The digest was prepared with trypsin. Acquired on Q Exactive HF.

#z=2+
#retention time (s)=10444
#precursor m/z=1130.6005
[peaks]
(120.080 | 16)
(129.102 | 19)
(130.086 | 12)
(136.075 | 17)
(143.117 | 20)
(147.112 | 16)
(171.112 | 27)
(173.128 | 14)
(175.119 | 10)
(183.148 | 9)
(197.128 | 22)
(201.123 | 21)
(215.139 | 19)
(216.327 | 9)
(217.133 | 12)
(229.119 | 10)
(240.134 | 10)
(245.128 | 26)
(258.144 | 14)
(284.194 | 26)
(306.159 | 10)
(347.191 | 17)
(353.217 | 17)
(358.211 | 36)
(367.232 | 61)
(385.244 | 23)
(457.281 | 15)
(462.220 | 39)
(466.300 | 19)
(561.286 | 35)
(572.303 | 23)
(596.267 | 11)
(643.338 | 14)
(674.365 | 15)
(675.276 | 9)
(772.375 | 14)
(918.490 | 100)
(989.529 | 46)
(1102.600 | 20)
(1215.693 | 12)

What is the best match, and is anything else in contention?
GLLTVSDETELLAPFLVDAEK - confident, 99%

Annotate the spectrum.
147.11 y1, 347.19 y3, 462.22 y4, 561.29 y5, 674.37 y6, 918.49 y8, 989.53 y9, 1215.69 y11, 171.11 b2, 284.19 b3, 385.24 b4, 129.10 y1-H2O, 130.09 y1-NH3, 258.14 y2-H2O, 367.23 b4-H2O, 466.30 b5-H2O, 143.12 a2, 173.13 TV-CO internal, 197.13 LT-H2O internal, 201.12 TV internal, 215.14 LT internal, 217.13 PF-CO internal, 245.13 PF internal, 358.21 PFL internal, 457.28 PFLV internal, 572.30 PFLVD internal, 120.08 imm F